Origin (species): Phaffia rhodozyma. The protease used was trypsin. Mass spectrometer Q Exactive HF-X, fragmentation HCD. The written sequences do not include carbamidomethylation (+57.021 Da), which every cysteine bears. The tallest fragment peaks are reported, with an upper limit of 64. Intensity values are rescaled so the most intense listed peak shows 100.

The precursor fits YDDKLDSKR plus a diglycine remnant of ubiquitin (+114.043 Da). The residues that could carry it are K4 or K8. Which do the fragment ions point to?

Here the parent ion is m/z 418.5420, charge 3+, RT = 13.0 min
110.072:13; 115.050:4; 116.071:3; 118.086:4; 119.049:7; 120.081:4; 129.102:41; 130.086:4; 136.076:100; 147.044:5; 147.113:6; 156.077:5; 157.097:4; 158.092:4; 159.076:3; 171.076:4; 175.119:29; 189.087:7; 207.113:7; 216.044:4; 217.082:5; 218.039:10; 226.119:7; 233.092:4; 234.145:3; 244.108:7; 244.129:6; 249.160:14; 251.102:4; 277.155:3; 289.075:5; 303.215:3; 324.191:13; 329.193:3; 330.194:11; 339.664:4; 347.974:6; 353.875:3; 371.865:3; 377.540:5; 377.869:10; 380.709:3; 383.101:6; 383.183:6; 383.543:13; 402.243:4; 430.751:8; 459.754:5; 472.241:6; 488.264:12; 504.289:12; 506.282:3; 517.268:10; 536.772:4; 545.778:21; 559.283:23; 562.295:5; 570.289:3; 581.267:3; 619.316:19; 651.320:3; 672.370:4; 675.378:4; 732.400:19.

It is K8, and not K4, that fits y(3) at 504.289, y(4) at 619.316 and y(5) at 732.400. Answer: K8 (YDDKLDSK[GG]R).

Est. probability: 0.99
Fragment annotation: y(1) at 175.119, y(3) at 504.289, y(4) at 619.316, y(5) at 732.400, y(6)²⁺ at 430.751, y(7)²⁺ at 488.264, y(8)²⁺ at 545.778, y(1)-NH3 at 158.092, y(8)-H2O²⁺ at 536.772, a(2) at 251.102, internal DDKL at 472.241, immonium Y at 136.076